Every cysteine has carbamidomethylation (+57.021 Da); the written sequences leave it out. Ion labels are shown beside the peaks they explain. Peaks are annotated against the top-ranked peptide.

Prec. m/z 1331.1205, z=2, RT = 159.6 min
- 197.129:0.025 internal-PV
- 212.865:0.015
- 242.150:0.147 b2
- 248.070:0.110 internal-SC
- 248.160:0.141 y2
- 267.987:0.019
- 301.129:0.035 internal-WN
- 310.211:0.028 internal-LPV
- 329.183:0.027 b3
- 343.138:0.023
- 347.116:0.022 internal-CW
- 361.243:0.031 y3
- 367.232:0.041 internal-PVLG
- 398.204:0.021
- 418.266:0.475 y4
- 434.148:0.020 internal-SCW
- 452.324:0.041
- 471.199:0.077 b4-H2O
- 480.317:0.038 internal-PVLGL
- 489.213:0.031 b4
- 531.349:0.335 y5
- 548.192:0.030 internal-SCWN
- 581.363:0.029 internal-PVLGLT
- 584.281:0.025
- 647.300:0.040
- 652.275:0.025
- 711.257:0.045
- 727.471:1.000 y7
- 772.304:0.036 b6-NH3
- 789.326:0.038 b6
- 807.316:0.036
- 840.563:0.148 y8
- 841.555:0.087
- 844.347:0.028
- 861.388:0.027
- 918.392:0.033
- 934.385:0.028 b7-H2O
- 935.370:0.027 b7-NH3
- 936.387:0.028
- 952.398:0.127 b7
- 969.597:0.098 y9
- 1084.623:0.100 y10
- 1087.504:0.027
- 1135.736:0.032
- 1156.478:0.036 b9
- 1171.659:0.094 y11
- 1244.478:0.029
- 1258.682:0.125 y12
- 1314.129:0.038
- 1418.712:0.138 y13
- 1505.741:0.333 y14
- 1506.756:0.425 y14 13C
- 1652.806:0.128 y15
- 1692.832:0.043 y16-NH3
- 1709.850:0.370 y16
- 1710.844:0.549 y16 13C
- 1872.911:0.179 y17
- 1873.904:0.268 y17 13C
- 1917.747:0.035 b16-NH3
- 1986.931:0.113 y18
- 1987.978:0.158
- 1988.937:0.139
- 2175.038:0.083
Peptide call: IQSCWNYGFSCSSDELPVLGLTK [0.99]
Mods: only the fixed ones | Monoisotopic mass: 2660.2251 Da | Precursor mass error: +0.5 ppm | Bonds covered: 19 of 22 | Protein's organism: Homo sapiens

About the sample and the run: Species sampled: Homo sapiens. The sample: strain: OVCAR433; material: exosomes from cell culture; health: epithelial ovarian cancer; method: Q Exactive LC-MS/MS. How were the ions fragmented? By HCD.